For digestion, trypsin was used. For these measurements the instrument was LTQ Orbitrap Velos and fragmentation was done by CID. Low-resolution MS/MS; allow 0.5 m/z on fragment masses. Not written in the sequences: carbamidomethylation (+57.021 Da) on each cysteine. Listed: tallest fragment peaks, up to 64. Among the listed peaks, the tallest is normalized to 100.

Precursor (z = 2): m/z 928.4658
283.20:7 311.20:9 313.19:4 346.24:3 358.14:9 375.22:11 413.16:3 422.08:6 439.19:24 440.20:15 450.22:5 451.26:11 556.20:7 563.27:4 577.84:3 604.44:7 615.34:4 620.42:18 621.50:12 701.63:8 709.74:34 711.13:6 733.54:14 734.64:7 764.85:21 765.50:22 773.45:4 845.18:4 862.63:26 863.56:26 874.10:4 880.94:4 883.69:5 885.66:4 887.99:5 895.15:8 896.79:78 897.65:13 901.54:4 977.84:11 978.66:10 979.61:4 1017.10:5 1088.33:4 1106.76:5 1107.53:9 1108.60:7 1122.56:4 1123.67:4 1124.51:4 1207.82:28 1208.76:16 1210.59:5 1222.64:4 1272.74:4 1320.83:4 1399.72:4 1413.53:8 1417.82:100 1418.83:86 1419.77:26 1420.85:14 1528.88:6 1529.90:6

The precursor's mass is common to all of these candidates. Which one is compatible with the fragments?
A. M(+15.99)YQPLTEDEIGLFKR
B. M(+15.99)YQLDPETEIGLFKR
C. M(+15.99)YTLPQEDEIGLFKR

Candidate A: M(+15.99)YQPLTEDEIGLFKR. Matches among the b and y ions: 16 for A, 11 for B and 10 for C.

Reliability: 99%
Fragment annotation:
a2 283.20
b2 311.20
b3-NH3 422.08
b3 439.19
y3 450.22
y10²⁺ 604.44
y5 620.42
y12²⁺ 709.74
y6 733.54
y6 iso1 734.64
y13²⁺ 773.45
y7 862.63
y9 1106.76
b9 1123.67
b9 iso1 1124.51
y10 1207.82
y10 iso1 1208.76
y11 1320.83
y12 1417.82
y12 iso1 1418.83
y13-NH3 1528.88
y13-NH3 iso1 1529.90